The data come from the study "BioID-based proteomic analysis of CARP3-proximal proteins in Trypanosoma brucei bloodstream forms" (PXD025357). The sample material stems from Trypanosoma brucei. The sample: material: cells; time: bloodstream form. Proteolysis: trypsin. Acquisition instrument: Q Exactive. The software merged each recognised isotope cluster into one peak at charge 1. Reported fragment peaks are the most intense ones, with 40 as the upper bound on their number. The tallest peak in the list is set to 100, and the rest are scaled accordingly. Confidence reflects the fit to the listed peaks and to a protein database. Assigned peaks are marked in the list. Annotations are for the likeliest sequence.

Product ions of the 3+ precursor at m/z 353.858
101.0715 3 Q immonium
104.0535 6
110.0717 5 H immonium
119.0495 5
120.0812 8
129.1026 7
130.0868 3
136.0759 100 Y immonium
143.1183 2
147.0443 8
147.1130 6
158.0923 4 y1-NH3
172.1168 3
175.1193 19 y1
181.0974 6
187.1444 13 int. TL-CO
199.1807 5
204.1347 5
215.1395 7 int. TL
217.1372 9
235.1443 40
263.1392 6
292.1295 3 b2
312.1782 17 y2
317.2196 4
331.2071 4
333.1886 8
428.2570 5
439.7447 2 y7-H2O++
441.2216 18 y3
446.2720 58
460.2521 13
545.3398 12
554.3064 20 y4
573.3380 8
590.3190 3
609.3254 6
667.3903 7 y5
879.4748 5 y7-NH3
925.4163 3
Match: YQTLIEHR
Reliability: 0.99
Chemical formula: C47H74N14O14
Calculated monoisotopic mass: 1058.5509 Da
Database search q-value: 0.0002
From protein: Succinyl-CoA:3-ketoacid-coenzyme A transferase (Tb11.02.0290, Q386P1)
Position in protein: 247-254
Neutral mass: 1058.552 Da
Residues whose order the peaks leave open: Y1-Q2